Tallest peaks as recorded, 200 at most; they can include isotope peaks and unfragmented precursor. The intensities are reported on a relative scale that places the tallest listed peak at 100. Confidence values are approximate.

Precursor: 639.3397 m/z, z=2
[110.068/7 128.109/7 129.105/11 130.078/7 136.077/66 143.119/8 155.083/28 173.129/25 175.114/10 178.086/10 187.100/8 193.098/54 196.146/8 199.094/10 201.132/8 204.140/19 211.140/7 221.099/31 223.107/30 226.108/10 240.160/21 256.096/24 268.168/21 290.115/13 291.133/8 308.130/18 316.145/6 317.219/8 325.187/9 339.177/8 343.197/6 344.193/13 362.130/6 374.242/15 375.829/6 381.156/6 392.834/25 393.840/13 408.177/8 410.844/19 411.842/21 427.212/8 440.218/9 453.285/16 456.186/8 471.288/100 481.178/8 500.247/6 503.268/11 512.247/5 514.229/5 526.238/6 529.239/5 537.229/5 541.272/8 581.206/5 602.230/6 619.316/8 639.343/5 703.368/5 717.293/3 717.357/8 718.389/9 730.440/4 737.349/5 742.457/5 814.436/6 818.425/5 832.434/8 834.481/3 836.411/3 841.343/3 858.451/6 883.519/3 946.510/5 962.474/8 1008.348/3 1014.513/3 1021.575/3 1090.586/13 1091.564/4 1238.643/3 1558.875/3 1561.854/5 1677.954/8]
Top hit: GYSIDTGLPGIGK
Confidence: fairly high
Chemical formula: C57H92N14O19 | Theoretical neutral mass: 1276.6663 Da | Explained intensity: 31% | From protein: Branched-chain amino acid aminotransferase/4-amino-4-deoxychorismate lyase (Cgl2580, Q8NMJ3) | Residues: 151-163 | Species: Corynebacterium glutamicum
Fragment assignments:
- y5, 471.288
- imm(Y), 136.077
- a2, 193.098
- internal-GLP, 268.168
- b3, 308.130
- y4, 374.242
- b3-H2O, 290.115
- internal-GLPG, 325.187
- y3, 317.219
- precursor++, 639.343
- y8, 742.457

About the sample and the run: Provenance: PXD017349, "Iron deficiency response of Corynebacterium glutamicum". The origin of the sample is Corynebacterium glutamicum ATCC 13032. Cells disrupted by bead beating; soluble proteins digested in solution with trypsin; ultrafiltered through a 10 kDa filter; nanoLC-MS/MS shotgun (DDA) and SWATH-MS on a TripleTOF 6600. Sample details: strain: ATCC 13032; genotype: wild type; material: cells; medium: glucose minimal medium; time: late exponential phase; treatment: regular iron; dose: 36 µM iron. Digestion of the proteins employed trypsin. Instrument: TripleTOF 6600.